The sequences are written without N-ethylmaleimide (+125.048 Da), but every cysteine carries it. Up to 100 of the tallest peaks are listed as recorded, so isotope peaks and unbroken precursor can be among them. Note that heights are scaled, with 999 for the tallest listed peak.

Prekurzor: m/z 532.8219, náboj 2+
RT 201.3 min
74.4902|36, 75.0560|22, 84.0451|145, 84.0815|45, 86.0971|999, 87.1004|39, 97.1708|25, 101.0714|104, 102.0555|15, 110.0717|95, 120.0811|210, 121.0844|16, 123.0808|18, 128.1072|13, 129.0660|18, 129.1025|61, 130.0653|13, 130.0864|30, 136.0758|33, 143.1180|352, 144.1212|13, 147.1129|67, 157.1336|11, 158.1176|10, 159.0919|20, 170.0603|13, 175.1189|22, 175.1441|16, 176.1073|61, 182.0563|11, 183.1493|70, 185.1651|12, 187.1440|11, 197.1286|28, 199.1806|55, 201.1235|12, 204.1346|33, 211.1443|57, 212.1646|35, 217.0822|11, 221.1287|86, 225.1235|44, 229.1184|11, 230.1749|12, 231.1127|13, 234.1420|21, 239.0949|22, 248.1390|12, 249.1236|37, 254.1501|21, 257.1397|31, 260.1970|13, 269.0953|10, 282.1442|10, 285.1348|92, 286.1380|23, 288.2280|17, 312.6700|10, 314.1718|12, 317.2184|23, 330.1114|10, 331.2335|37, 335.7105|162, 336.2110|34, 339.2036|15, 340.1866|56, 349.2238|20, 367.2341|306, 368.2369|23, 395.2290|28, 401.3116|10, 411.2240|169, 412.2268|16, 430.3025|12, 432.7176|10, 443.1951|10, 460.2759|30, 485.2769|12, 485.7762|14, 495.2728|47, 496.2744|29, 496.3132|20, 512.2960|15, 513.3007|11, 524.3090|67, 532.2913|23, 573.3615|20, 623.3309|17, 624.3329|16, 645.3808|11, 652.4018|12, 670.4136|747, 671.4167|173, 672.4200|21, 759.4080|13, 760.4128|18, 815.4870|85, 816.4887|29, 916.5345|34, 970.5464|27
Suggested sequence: [-17.0265]-QLGIPLEAIK
Assignment confidence: 0.99
Theoretical neutral mass: 1063.6277 Da
Precursor mass error: +1.4 ppm
Intensity explained: 63%
Cleavages seen: 8 of 9
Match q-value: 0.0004
From protein: Pyridoxal-dependent decarboxylase domain-containing protein 1 (Dmel\CG1486, Q9VRG8)
Location: 227-236
Measured neutral mass: 1063.629 Da
Annotated peaks:
m/z 86.0971: L/I immonium
m/z 670.4136: y6
m/z 367.2341: a4
m/z 671.4167: y6 M+1
m/z 411.2240: int PLEA
m/z 335.7105: y6 2+
m/z 84.0451: a1
m/z 101.0714: Q immonium
m/z 183.1493: int IP-CO
m/z 147.1129: y1
m/z 524.3090: prec-NH3 2+
m/z 129.1025: y1-H2O
m/z 211.1443: int IP
m/z 340.1866: int PLE
m/z 84.0815: K-NH3 immonium
m/z 225.1235: b2
m/z 87.1004: L/I immonium M+1
m/z 331.2335: y3
m/z 336.2110: y6 2+ M+1
m/z 130.0864: y1-NH3
m/z 460.2759: y4
m/z 395.2290: b4
m/z 197.1286: a2
m/z 368.2369: a4 M+1
m/z 672.4200: y6 M+2
m/z 254.1501: a3
m/z 573.3615: y5
m/z 412.2268: int PLEA M+1
m/z 102.0555: E immonium
m/z 260.1970: y2
m/z 314.1718: int LEA
m/z 652.4018: y6-H2O
m/z 282.1442: b3

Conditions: The material is from Drosophila melanogaster. The sample: strain: S2R+; material: cells; genotype: control knockdown (lacZ dsRNA). Proteolysis: trypsin. MS2 spectra: HCD, acquired on Q Exactive Plus.